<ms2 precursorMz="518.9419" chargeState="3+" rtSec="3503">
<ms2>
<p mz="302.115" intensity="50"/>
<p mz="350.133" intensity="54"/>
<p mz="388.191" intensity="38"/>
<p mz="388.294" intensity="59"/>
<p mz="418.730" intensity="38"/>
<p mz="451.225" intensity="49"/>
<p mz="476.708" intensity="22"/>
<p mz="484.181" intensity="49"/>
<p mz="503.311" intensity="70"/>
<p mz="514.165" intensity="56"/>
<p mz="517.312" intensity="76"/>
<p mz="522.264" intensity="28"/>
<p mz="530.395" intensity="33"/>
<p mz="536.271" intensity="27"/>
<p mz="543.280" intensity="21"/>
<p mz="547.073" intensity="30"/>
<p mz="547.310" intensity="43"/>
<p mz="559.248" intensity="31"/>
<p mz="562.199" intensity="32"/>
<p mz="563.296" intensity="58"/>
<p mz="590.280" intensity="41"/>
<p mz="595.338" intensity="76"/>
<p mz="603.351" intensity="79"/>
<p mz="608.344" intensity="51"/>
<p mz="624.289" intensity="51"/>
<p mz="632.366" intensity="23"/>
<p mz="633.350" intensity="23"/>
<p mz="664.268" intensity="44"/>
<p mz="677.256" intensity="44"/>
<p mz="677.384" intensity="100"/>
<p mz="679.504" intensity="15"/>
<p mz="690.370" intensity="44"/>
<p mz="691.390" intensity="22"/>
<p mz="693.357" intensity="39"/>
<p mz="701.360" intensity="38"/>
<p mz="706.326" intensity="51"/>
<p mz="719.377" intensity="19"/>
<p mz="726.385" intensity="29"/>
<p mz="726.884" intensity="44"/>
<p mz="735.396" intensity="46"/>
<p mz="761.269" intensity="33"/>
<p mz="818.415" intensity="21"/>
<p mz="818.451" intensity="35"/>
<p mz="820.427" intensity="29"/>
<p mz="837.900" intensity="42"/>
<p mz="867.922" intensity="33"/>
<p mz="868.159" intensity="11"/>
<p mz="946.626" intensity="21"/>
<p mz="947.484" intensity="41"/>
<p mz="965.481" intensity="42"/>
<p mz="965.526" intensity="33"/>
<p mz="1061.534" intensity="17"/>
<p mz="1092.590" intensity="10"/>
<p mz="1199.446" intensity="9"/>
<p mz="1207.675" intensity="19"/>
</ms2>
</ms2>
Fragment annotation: 603.35 y10(2+), 517.31 internal FLKQ, 503.31 y4, 388.29 y3, 350.13 b3, 947.48 y8-17, 418.73 y7(2+), 701.36 b6-18, 818.45 y7-18, 632.37 y5, 719.38 b6, 1092.59 y9
Proposed peptide: SDFLKQFGEDLKK
Confidence in the match: 0.99
Modifications: none; Molecular formula: C71H111N17O22; Calculated mass: 1553.8090 Da; Mass error: -3.3 ppm; Share of listed intensity explained: 25%; Cleavages seen: 6 of 12; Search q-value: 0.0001; Protein's organism: Flavobacterium johnsoniae; Residues the ladder does not order: S1-F3, K5-Q6, F7-G8, L11-K13

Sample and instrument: This one is from Flavobacterium johnsoniae. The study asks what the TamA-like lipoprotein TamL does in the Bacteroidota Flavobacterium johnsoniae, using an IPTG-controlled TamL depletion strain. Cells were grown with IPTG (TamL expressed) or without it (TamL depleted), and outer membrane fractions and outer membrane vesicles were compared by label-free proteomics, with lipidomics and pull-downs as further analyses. Conditions of this sample: medium: CYE medium. The protease used was trypsin. The peptides were measured on timsTOF Pro.